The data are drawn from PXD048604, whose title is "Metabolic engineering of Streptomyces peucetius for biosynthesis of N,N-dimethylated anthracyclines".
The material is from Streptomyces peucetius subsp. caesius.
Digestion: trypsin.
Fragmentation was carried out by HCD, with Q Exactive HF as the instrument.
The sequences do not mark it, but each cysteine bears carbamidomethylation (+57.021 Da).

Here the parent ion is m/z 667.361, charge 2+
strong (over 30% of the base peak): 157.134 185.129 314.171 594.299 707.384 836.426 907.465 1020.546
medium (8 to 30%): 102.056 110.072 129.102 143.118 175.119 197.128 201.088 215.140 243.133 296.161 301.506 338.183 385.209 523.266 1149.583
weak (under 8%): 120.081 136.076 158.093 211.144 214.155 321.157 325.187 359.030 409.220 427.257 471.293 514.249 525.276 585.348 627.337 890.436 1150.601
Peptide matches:
1. ALEIAELANAYR 99%
Modified residues: none
Theoretical neutral mass: 1332.7038 Da
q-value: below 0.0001
Measured neutral mass: 1332.707 Da
Residues whose order the peaks leave open: A1-L2
Matched peaks: imm(E) = 102.056, imm(Y) = 136.076, a2 = 157.134, y1-NH3 = 158.093, y1 = 175.119, b2 = 185.129, internal AE = 201.088, internal LE-CO = 215.140, internal LE = 243.133, b3-H2O = 296.161, b3 = 314.171, y2-NH3 = 321.157, y2 = 338.183, internal AELA = 385.209, y3 = 409.220, b4 = 427.257, y4 = 523.266, y5 = 594.299, b6 = 627.337, y6 = 707.384, y7 = 836.426, y8-NH3 = 890.436, y8 = 907.465, y9 = 1020.546, y10 = 1149.583